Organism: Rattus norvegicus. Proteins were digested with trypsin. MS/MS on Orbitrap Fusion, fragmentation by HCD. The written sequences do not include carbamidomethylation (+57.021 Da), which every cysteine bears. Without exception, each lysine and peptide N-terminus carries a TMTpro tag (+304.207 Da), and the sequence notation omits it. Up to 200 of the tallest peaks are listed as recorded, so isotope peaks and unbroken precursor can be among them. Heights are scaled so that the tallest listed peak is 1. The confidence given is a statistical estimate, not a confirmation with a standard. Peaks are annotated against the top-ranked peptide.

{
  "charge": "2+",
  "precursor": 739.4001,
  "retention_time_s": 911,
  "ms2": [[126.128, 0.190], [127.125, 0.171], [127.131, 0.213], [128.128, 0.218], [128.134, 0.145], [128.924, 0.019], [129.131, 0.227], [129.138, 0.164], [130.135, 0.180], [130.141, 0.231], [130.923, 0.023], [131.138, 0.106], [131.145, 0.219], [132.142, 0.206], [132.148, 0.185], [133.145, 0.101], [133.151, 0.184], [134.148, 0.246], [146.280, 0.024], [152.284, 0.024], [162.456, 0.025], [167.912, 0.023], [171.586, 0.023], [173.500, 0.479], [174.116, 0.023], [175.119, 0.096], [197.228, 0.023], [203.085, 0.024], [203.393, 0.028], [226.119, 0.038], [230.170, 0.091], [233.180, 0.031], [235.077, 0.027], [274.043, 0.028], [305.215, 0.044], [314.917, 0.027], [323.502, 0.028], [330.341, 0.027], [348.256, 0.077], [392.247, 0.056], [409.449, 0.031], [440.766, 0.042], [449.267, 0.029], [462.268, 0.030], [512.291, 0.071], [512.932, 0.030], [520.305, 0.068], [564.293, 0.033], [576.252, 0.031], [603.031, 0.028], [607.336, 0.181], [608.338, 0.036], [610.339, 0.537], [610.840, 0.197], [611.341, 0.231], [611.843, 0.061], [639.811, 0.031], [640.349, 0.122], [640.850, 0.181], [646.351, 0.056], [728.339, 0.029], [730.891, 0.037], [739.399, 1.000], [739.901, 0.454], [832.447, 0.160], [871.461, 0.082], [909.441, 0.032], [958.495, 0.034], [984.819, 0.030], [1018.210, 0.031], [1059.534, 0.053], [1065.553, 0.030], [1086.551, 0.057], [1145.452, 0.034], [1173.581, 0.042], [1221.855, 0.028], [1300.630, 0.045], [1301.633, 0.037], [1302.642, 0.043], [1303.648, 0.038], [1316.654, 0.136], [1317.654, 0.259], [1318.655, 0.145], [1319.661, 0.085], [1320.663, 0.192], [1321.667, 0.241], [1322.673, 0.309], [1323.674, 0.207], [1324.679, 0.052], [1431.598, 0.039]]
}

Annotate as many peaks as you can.
126.128 reporter ion, 127.125 reporter ion, 127.131 reporter ion, 128.128 reporter ion, 128.134 reporter ion, 129.131 reporter ion, 129.138 reporter ion, 130.135 reporter ion, 130.141 reporter ion, 131.138 reporter ion, 131.145 reporter ion, 132.142 reporter ion, 132.148 reporter ion, 133.145 reporter ion, 133.151 reporter ion, 134.148 reporter ion, 175.119 y1, 305.215 whole tag, 392.247 b1, 449.267 b2, 462.268 y4, 520.305 b3, 607.336 b4, 608.338 b4 M+1, 646.351 y6, 730.891 precursor-NH3++, 739.399 precursor++, 739.901 precursor++ M+1, 832.447 b6, 871.461 y8, 958.495 y9, 1086.551 y11

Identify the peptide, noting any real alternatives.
{"SGASPQPSVSTR": "99%"}

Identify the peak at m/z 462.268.
At m/z 462.268 the ion is y4, which denotes the last 4 residues (VSTR), charge 1+.

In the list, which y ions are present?
y1, y4, y6, y8, y9 and y11.